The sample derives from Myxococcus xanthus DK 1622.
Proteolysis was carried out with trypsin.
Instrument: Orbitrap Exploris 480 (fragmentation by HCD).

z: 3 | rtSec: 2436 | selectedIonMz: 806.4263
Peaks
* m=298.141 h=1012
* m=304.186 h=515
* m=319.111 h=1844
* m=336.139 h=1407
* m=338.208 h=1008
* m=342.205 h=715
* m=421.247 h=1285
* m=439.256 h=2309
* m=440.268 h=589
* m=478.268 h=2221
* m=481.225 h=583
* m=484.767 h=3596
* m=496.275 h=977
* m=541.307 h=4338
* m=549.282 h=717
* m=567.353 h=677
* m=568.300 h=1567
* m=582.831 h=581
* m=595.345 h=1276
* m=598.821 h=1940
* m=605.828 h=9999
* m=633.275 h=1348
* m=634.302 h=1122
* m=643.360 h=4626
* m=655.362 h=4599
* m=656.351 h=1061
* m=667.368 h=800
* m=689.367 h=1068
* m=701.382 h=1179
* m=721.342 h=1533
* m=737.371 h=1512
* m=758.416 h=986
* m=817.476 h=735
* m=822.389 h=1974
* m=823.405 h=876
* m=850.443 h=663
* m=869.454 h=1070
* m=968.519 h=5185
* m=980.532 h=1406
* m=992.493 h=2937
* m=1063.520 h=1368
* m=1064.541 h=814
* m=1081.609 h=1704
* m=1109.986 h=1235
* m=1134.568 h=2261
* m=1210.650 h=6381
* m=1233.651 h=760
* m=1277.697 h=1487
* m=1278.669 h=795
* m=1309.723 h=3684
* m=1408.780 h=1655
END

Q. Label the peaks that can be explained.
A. y6 at 634.302 | y7 +S at 721.342 | y8 +T at 822.389 | y10 +GL at 992.493 | y11 +A at 1063.520 | y12 +A at 1134.568 | y13 +V at 1233.651 | b3 +(pyro)-QIL at 338.208 | b4 +T at 439.256 | b5 +G at 496.275 | b6 +V at 595.345 | b7 +Y at 758.416 | b4-H2O at 421.247 | b5-H2O at 478.268 | b9-NH3 at 968.519 | a6 at 567.353

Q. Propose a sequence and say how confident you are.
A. (pyro)-QILTGVYVQQAVAAGLTSGEATEK, very strong, 99%
Likely co-fragmented peptide: LREMIPEVLEVVSV (2+, m/z 806.95): y3 at 304.186 | b5 at 643.360 | b7 at 869.454 | b9 at 1081.609 | b10 at 1210.650 | b11 at 1309.723